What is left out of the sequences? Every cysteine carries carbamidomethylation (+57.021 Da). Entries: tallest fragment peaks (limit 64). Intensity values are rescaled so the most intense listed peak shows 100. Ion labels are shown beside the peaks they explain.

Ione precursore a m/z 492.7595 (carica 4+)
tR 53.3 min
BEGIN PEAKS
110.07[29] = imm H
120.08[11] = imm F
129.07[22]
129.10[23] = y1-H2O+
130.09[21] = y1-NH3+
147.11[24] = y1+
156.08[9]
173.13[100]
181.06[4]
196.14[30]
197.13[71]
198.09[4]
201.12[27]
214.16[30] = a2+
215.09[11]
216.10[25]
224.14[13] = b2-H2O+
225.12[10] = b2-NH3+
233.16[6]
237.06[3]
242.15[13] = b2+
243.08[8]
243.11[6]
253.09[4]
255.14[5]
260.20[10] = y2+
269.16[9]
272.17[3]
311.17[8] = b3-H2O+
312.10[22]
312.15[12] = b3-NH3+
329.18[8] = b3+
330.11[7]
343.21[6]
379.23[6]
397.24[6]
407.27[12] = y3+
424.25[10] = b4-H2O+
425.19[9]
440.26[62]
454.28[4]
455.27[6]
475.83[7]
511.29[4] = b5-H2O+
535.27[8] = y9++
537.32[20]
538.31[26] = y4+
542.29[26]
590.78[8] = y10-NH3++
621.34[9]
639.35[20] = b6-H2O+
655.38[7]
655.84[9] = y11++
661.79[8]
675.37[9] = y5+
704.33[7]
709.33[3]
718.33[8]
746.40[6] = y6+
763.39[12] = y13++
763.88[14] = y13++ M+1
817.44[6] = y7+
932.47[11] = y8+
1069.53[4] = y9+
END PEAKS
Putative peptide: QISLSQLQHDAAHMFIK at M+1 - 90%
Modified residues: none
Chemical formula: C87H139N25O25S
Monoisotopic mass: 1966.0095 Da
Matched intensity: 39%
Cleavages seen: 13 of 16
Protein's organism: Homo sapiens

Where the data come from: The sample was taken from Homo sapiens. The peptides result from digestion with trypsin. The fragmentation method was HCD.